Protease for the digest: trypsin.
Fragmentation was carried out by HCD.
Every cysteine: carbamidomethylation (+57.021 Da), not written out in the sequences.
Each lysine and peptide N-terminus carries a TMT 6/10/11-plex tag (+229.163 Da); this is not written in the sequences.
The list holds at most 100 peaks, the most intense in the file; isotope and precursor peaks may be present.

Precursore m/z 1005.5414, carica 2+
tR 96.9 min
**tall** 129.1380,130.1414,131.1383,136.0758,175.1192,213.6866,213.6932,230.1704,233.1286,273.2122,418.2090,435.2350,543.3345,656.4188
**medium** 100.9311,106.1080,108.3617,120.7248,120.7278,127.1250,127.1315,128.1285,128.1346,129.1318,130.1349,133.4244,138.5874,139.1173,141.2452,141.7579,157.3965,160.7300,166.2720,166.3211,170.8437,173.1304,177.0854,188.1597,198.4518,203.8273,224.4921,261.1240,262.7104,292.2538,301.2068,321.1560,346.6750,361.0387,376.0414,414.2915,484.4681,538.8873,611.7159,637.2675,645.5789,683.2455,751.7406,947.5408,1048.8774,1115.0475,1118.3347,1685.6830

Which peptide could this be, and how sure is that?
AIELYQALLESDPYR
How sure: high

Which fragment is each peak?
tag reporter at 127.13, tag reporter at 127.13, tag reporter at 128.13, tag reporter at 128.13, tag reporter at 129.13, tag reporter at 129.14, tag reporter at 130.13, tag reporter at 130.14, tag reporter at 131.14, imm(Y) at 136.08, y(1) at 175.12, intact tag at 230.17, a(1) at 273.21, b(1) at 301.21, y(2)-NH3 at 321.16, b(2) at 414.29, y(3)-NH3 at 418.21, y(3) at 435.24, b(3) at 543.33, b(4) at 656.42, b(6) at 947.54

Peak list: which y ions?
y1 and y3.

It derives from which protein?
Cyclosome subunit 8 (cdc23-RA, B8A417), residues 278 to 292; it is shared, with other genes numbering 1.